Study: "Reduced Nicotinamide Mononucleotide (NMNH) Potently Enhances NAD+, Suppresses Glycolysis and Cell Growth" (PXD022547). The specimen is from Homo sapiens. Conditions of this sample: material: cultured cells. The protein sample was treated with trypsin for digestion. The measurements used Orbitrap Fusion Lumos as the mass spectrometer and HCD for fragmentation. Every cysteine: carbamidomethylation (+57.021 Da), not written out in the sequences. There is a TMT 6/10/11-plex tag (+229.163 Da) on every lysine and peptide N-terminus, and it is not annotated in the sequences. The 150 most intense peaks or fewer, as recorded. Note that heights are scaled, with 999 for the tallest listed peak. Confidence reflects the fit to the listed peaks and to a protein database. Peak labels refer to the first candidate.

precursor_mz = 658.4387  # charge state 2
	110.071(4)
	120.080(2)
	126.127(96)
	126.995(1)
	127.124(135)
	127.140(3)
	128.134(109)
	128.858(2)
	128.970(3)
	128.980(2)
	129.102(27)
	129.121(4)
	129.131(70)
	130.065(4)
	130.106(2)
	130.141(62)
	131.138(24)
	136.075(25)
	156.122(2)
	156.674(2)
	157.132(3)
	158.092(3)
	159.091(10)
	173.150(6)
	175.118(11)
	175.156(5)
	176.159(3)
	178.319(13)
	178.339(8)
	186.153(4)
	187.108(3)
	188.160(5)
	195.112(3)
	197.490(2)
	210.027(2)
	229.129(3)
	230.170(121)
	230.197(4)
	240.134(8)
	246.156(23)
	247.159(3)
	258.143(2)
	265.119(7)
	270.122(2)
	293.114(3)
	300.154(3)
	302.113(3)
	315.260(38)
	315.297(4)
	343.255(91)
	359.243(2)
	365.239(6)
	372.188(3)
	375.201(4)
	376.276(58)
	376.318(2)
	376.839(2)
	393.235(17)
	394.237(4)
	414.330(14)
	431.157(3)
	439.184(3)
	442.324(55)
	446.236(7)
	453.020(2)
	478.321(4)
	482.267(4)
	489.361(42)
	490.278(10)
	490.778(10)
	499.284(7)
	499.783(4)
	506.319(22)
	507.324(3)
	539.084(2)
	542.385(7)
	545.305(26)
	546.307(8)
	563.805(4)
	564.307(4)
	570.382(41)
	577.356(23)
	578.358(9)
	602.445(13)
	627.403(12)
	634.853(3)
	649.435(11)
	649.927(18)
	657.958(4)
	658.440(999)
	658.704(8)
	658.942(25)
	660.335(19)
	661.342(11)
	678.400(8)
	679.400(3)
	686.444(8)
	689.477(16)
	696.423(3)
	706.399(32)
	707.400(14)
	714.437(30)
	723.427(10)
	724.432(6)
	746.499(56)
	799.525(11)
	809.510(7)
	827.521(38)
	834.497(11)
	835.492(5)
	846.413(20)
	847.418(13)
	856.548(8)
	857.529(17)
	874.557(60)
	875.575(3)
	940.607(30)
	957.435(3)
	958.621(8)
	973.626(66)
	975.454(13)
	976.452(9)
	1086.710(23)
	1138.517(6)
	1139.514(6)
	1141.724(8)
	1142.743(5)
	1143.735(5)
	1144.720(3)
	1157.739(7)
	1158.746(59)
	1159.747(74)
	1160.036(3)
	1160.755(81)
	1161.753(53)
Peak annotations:
reporter ion	126.127
reporter ion	127.124
reporter ion	128.134
reporter ion	129.131
reporter ion	130.141
reporter ion	131.138
cleaved tag	230.170
a1	315.260
b1	343.255
y5-17(2+)	365.239
internal-VQGS	372.188
y1	376.276
a2	414.330
b2	442.324
y2	489.361
a3	542.385
b3	570.382
y3	602.445
b4	627.403
parent-18(2+)	649.435
parent-17(2+)	649.927
parent(2+)	658.440
parent(2+) isotope	658.942
a5	686.444
y4	689.477
b5-18	696.423
b5	714.437
y5	746.499
a6	799.525
b6-18	809.510
b6	827.521
y6-18	856.548
y6-17	857.529
y6	874.557
b7	940.607
y7	973.626
Proposed peptides:
- LVQGSILK (99%)
Chemical formula: C55[13C]8H112N12[15N]2O15 | Theoretical neutral mass: 1314.8641 Da | Intensity explained: 72% | Bonds covered: 7 of 7 | Taxon: Homo sapiens | Observed mass: 1314.863 Da | Stretches of unproven order: none